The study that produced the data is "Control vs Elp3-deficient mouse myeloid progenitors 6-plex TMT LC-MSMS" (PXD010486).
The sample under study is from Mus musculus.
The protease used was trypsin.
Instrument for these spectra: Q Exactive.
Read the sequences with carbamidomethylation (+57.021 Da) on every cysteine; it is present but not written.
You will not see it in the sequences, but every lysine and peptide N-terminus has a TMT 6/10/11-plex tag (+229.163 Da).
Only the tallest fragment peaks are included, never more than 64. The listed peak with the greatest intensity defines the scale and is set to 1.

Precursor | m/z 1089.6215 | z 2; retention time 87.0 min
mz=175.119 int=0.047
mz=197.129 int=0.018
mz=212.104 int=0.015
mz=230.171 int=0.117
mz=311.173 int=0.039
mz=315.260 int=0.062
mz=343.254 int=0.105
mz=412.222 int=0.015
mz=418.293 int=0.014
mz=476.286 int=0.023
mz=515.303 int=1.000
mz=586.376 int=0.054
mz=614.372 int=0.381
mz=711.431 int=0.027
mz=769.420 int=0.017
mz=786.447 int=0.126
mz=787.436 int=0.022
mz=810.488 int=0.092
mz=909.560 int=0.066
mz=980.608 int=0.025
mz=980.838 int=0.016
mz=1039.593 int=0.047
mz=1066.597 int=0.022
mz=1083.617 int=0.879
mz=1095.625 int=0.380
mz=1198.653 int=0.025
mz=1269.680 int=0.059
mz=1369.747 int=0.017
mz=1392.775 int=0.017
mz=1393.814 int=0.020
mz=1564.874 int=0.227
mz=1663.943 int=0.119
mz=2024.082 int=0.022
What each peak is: 175.119 (y1), 476.286 (y4), 786.447 (y7), 1083.617 (y10), 1198.653 (y11), 1269.680 (y12), 1564.874 (y15), 1663.943 (y16), 343.254 (b1), 515.303 (b3), 614.372 (b4), 711.431 (b5), 810.488 (b6), 909.560 (b7), 980.608 (b8), 1095.625 (b9), 769.420 (y7-NH3), 1066.597 (y10-NH3), 315.260 (a1), 586.376 (a4), 197.129 (int VP), 212.104 (int PN), 311.173 (int VPN), 412.222 (int TVPN), 230.171 (whole tag)
Candidate: LGDVPVVADPTVPNVTVTR
Confidence: firm, 99%
Mods: only the fixed ones
Formula: C94[13C]4H165N24[15N]O30
Error: +1.2 ppm
Observed mass: 2177.228 Da
Termini: one end was not made by the enzyme
Stretches of unproven order: G2-D3, P10-V12, P13-V15, T16-T18